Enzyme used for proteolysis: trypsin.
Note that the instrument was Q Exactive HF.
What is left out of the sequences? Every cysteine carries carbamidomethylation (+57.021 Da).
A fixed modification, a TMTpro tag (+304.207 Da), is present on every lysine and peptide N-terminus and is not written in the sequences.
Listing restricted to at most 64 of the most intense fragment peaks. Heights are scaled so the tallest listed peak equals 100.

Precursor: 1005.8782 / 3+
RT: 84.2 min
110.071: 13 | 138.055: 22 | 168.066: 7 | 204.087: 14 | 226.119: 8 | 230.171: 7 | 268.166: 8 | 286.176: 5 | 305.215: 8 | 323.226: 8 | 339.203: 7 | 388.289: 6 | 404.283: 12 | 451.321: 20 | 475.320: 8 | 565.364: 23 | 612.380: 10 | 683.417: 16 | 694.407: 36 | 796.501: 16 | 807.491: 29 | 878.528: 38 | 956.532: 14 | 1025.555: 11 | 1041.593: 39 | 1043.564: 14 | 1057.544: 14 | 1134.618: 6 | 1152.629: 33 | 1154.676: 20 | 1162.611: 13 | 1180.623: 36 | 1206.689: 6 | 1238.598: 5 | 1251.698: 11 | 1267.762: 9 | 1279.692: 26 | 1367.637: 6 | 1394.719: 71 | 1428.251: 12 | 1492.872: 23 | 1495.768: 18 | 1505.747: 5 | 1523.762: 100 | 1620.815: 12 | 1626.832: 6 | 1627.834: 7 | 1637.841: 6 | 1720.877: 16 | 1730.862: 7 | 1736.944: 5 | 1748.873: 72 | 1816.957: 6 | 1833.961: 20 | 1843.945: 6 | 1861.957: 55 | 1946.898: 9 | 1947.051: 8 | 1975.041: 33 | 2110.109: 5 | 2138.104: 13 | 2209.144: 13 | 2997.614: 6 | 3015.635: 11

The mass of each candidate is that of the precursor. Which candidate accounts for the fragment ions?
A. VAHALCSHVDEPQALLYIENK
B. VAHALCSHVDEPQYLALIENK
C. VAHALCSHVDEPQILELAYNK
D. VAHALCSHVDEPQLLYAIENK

Answer: D
b and y ions that find a matching peak: 21 for A, 21 for B, 22 for C and 27 for D.

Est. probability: 99%
What each peak is:
110.071  immonium H
226.119  internal-PQ
305.215  cleaved tag
339.203  internal-PQL
404.283  b_1
451.321  y_1
475.320  b_2
565.364  y_2
612.380  b_3
683.417  b_4
694.407  y_3
796.501  b_5
807.491  y_4
878.528  y_5
956.532  b_6
1025.555  b_7-H2O
1041.593  y_6
1043.564  b_7
1152.629  a_8
1154.676  y_7
1162.611  b_8-H2O
1180.623  b_8
1251.698  a_9
1267.762  y_8
1279.692  b_9
1394.719  b_10
1492.872  y_10
1495.768  a_11
1505.747  b_11-H2O
1523.762  b_11
1620.815  b_12
1720.877  a_13
1730.862  b_13-H2O
1736.944  y_12
1748.873  b_13
1833.961  a_14
1843.945  b_14-H2O
1861.957  b_14
1947.051  a_15
1975.041  b_15
2110.109  a_16
2138.104  b_16
2209.144  b_17
3015.635  precursor